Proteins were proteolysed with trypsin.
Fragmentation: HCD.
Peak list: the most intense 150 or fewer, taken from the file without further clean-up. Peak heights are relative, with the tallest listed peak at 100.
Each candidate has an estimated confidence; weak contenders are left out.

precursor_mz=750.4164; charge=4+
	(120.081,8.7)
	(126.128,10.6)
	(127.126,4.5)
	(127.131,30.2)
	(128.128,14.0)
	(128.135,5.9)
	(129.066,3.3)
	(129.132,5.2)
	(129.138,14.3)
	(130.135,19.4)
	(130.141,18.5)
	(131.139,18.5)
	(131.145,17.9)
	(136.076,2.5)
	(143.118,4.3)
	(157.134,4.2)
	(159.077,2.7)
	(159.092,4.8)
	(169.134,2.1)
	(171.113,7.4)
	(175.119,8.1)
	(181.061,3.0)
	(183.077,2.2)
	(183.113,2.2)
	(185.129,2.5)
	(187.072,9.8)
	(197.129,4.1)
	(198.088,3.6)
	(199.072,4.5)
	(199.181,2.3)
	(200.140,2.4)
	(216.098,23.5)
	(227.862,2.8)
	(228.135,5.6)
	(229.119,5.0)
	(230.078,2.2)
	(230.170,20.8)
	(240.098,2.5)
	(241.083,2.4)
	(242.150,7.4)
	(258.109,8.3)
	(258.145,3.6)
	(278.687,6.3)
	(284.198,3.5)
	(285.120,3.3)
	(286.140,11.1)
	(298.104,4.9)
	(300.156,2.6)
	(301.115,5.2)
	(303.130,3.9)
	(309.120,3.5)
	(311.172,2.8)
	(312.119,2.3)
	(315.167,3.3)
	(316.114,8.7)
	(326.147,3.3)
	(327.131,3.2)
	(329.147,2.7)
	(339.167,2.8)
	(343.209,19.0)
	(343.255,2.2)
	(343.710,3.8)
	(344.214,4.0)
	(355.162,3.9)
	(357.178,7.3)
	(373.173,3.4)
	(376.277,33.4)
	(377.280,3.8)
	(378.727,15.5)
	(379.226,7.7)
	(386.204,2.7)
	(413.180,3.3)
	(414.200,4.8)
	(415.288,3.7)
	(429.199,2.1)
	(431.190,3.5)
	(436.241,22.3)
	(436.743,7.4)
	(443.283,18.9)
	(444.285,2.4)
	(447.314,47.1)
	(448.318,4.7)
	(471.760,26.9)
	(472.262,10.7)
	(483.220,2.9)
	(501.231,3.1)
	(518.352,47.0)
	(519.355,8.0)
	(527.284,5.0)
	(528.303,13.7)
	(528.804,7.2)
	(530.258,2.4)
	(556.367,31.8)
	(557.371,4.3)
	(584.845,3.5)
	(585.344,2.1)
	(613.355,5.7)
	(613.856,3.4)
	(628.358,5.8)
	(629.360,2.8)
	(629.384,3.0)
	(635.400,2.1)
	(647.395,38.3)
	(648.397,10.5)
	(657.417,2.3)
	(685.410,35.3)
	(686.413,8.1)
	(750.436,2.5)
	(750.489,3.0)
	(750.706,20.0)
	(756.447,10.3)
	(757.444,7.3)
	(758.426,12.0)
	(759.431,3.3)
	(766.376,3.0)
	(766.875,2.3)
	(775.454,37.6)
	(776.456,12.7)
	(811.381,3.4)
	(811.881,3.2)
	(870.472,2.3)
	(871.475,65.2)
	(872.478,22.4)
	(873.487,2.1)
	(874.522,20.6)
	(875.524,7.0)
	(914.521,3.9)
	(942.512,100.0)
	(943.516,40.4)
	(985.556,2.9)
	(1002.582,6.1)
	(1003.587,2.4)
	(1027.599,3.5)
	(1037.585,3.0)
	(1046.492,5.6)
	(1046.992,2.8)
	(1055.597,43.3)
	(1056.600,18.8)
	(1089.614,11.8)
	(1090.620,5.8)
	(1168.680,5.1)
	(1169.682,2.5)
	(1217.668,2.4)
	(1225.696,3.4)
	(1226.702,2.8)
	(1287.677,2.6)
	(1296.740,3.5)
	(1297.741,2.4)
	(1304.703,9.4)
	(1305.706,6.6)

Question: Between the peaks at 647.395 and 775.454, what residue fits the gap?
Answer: The residue matching the gap of 128.059 is glutamine (Q), residue mass 128.059.

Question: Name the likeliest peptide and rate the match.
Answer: [+229.1629]-NVLEADALLGAIDGISQSQVQEAAK[+229.1629]
ID confidence: almost certain
Lower-ranked matches: n/a

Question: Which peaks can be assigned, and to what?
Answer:
- 942.51: b7
- 871.48: b6
- 447.31: y2
- 518.35: y3
- 1055.60: b8
- 943.52: b7 iso1
- 647.40: y4
- 775.45: y5
- 685.41: b4
- 376.28: y1
- 556.37: b3
- 127.13: reporter
- 216.10: internal SQ
- 872.48: b6 iso1
- 230.17: tag ion
- 874.52: y6
- 130.14: reporter
- 443.28: b2
- 1056.60: b8 iso1
- 130.14: reporter
- 131.14: reporter
- 131.15: reporter
- 129.14: reporter
- 128.13: reporter
- 776.46: y5 iso1
- 758.43: y5-NH3
- 1089.61: y8
- 286.14: internal IDG
- 126.13: reporter
- 648.40: y4 iso1
- 756.45: b5
- 187.07: internal AD
- 1304.70: y10
- 316.11: internal EAD
- 258.11: internal QE
- 686.41: b4 iso1
- 519.36: y3 iso1
- 171.11: internal LG
- 242.15: internal LGA
- 357.18: internal VQE
- 757.44: b5 iso1
- 875.52: y6 iso1
- 1305.71: y10 iso1
- 1002.58: y7
- 128.14: reporter
- 1090.62: y8 iso1
- 228.14: internal QV
- 129.13: reporter
- 1168.68: b9
- 229.12: internal ID
- 298.10: internal EAD-H2O
- 448.32: y2 iso1
- 127.13: reporter
- 143.12: internal LG-CO
- 557.37: b3 iso1
- 157.13: internal AL-CO
- 303.13: internal SQS
- 914.52: a7
- 377.28: y1 iso1
- 415.29: a2
- 198.09: internal SQ-H2O
- 258.15: internal GIS
- 284.20: internal LLG
- 1296.74: b11
- 431.19: internal SQSQ
- 1027.60: a8
- 1225.70: b10
- 373.17: internal DGIS
- 285.12: internal SQS-H2O
- 759.43: y5-NH3 iso1
- 315.17: internal SQV
- 129.07: internal GA
- 1037.59: b8-H2O
- 629.38: y4-H2O
- 985.56: y7-NH3
- 339.17: internal VQE-H2O
- 1226.70: b10 iso1
- 329.15: internal QEA
- 159.08: internal AD-CO
- 386.20: internal GISQ
- 1287.68: y10-NH3
- 300.16: internal DAL
- 240.10: internal QE-H2O
- 1169.68: b9 iso1
- 185.13: internal AL
- 200.14: internal QV-CO
- 1217.67: y9
- 444.29: b2 iso1
- 1297.74: b11 iso1
- 1003.59: y7 iso1
- 657.42: a4
- 429.20: internal LEAD
- 873.49: b6 iso2

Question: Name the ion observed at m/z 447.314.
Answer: mz=447.314; ion=y2; description=the last 2 residues (AK), charge 1+

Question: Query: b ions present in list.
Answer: b2, b3, b4, b5, b6, b7, b8, b9, b10 and b11.

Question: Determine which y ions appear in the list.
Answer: y1, y2, y3, y4, y5, y6, y7, y8, y9 and y10.